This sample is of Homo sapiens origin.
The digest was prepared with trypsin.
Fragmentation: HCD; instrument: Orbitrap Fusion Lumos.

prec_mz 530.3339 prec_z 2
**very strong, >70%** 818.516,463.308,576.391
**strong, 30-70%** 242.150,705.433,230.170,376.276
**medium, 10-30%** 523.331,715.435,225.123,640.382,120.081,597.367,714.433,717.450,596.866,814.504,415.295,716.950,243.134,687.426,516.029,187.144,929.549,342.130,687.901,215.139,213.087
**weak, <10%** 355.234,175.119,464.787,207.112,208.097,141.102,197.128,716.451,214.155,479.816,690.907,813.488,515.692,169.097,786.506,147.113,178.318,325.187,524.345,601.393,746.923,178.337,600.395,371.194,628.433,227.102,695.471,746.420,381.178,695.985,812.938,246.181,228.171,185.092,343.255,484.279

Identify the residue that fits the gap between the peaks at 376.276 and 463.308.
Gap 87.032: serine (S), residue mass 87.032.

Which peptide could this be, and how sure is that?
#1 LQLELSK(+229.16) (98%)

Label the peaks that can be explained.
  214.155 a2
  215.139 internal LE-CO
  225.123 b2-NH3
  230.170 intact tag
  242.150 b2
  243.134 internal LE
  355.234 b3
  371.194 internal QLE
  376.276 y1
  463.308 y2
  464.787 y6-H2O^2
  484.279 b4
  576.391 y3
  687.426 y4-H2O
  705.433 y4
  818.516 y5
  929.549 y6-NH3

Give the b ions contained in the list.
b2, b3 and b4.